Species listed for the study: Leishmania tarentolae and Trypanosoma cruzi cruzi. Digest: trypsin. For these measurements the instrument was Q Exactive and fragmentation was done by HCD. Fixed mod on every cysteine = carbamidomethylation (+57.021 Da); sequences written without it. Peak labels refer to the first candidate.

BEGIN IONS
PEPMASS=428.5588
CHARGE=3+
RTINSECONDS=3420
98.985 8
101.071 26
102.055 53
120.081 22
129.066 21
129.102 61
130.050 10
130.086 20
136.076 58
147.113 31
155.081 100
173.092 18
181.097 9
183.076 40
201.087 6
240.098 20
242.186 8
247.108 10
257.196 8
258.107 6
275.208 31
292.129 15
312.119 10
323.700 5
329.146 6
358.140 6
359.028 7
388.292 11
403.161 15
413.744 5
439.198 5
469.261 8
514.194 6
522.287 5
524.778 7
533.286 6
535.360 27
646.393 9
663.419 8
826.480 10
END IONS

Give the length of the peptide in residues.
Peptide length = 10 residues.

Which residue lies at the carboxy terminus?
Residue: lysine (K).

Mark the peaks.
mz,ion
101.071,imm. Q
102.055,a(1)
120.081,imm. F
129.102,y(1)-H2O
130.086,y(1)-NH3
136.076,imm. Y
147.113,y(1)
173.092,a(2)
183.076,b(2)-H2O
201.087,b(2)
240.098,int. EQ-H2O
242.186,int. IK
257.196,y(2)-H2O
258.107,int. EQ
275.208,y(2)
292.129,int. QY
312.119,b(3)-H2O
323.700,y(5)-NH3^2
329.146,int. AEQ
388.292,y(3)
413.744,y(6)^2
439.198,int. YQF
469.261,y(7)-NH3^2
533.286,y(8)-H2O^2
535.360,y(4)
646.393,y(5)-NH3
663.419,y(5)
826.480,y(6)

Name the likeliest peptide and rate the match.
EAEQYQFIKK [99%]

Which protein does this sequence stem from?
Uncharacterized protein (LtaPh_3629800, A0A640KV11, Leishmania tarentolae), residues 65 to 74.

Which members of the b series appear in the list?
b2.